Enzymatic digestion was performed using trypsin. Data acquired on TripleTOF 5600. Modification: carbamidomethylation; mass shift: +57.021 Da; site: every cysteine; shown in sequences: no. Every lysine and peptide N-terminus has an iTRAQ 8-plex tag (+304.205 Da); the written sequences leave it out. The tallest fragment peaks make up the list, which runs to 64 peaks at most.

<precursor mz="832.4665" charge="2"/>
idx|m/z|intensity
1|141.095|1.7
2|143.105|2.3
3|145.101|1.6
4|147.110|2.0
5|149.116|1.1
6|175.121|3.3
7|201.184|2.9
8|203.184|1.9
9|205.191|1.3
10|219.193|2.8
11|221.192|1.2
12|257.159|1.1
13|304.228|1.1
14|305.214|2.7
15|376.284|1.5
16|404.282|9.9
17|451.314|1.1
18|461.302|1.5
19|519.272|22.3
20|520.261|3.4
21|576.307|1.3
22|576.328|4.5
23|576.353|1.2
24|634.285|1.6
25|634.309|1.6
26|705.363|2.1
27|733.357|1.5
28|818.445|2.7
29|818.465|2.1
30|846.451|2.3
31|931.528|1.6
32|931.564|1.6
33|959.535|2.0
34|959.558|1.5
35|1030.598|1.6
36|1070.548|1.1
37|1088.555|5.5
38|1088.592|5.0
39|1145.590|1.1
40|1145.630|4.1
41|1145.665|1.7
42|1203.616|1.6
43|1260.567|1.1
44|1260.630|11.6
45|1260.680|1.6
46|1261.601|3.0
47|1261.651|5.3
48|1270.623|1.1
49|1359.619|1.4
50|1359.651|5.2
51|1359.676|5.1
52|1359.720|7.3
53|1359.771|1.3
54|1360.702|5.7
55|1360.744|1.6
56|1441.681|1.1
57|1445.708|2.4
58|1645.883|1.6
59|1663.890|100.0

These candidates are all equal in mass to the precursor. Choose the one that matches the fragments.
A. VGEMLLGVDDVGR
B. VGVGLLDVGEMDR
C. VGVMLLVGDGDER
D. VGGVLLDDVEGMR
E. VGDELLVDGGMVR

Answer: E
Tally of matched b and y ions: 5 for A, 5 for B, 6 for C, 5 for D and 17 for E.

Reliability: 99%
Identified fragments:
y_1+ 175.121
y_2-NH3+ 257.159
tag ion 305.214
a_1+ 376.284
b_1+ 404.282
b_2+ 461.302
y_5+ 519.272
b_3+ 576.328
y_6+ 634.309
b_4+ 705.363
y_7+ 733.357
b_5+ 818.465
y_8+ 846.451
b_6+ 931.528
y_9+ 959.535
b_7+ 1030.598
y_10-H2O+ 1070.548
y_10+ 1088.592
b_8+ 1145.630
y_11+ 1203.616
y_12+ 1260.630
p+ 1663.890